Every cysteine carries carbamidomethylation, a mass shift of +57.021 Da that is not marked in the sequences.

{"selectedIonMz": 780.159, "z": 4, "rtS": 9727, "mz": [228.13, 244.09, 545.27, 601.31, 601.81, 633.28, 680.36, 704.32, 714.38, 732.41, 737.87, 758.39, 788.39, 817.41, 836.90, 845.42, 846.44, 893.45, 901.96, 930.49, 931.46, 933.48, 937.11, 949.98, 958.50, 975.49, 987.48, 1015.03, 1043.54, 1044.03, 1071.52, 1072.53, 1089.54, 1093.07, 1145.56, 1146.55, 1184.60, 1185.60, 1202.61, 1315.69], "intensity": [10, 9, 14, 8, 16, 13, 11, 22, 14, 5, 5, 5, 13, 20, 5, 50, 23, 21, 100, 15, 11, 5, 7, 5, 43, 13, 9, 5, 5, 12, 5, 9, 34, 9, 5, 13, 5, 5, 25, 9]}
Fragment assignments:
680.36,y12^2+
737.87,y13^2+ +D
788.39,y14^2+ +T
845.42,y15^2+ +N
901.96,y16^2+ +I
958.50,y17^2+ +I
1015.03,y18^2+ +L
732.41,b6
846.44,b7 +N
975.49,b8 +E
1089.54,b9 +N
545.27,b9^2+
1202.61,b10 +L
601.81,b10^2+
1315.69,b11 +I
1043.54,y9-NH3
836.90,y15-NH3^2+
893.45,y16-NH3^2+
949.98,y17-NH3^2+
601.31,b5-H2O
1071.52,b9-H2O
1184.60,b10-H2O
1185.60,b10-NH3
228.13,internal IN
244.09,internal NE
Proposed peptides:
* EAVRYINENLIINTDELGRDCLINAAK (high)
PTMs: only the fixed ones; Elemental formula: C133H221N39O45S; Calculated monoisotopic mass: 3116.5924 Da; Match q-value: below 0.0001; From protein: T-complex protein 1 subunit alpha (Tcp1, P11983); Taxon: Mus musculus; Neutral mass: 3116.607 Da

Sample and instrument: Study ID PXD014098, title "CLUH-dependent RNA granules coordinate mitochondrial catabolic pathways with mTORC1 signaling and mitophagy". Sample origin: Mus musculus. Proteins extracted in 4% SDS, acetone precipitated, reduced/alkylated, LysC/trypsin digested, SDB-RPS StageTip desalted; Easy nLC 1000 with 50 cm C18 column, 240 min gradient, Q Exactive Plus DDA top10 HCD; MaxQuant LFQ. Recorded for this sample: material: primary hepatocytes; genotype: liver-specific Cluh knockout. Cleavage enzyme: trypsin. Fragmentation by HCD.